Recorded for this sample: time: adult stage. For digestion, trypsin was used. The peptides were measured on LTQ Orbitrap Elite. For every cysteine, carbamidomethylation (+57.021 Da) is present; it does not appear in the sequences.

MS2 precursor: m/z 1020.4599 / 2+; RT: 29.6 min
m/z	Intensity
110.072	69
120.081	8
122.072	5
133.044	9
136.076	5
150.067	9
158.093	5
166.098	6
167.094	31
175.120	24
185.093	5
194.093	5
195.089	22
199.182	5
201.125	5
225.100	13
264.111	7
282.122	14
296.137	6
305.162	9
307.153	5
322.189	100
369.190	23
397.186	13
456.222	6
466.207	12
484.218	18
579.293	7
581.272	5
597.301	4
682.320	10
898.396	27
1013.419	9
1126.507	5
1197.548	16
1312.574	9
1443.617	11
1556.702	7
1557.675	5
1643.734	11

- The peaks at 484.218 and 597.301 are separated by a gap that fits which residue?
  A difference of 113.083 is observed; it matches leucine or isoleucine (L/I), residue mass 113.084.

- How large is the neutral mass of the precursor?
  M = (m/z − 1.00728) × 2 = 2038.905 Da.

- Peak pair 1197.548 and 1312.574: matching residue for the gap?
  A residue mass of 115.027, that of aspartate (D), matches the observed gap of 115.026.

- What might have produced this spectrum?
    TTGHSLMDAIDSETSGDFR [high]

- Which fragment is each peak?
  y1+ = 175.120 | y2+ = 322.189 | y5+ = 581.272 | y6+ = 682.320 | y8+ = 898.396 | y9+ = 1013.419 | y10+ = 1126.507 | y11+ = 1197.548 | y12+ = 1312.574 | y13+ = 1443.617 | y14+ = 1556.702 | y15+ = 1643.734 | b4+ = 397.186 | b5+ = 484.218 | b6+ = 597.301 | y1-NH3+ = 158.093 | y2-NH3+ = 305.162 | b2-H2O+ = 185.093 | b5-H2O+ = 466.207 | b6-H2O+ = 579.293 | a4+ = 369.190 | a5+ = 456.222 | internal GH-CO = 167.094 | internal GH = 195.089 | internal SL = 201.125 | internal HS = 225.100 | internal GHS-H2O = 264.111 | internal GHS = 282.122 | internal TGH = 296.137 | immonium H = 110.072 | immonium F = 120.081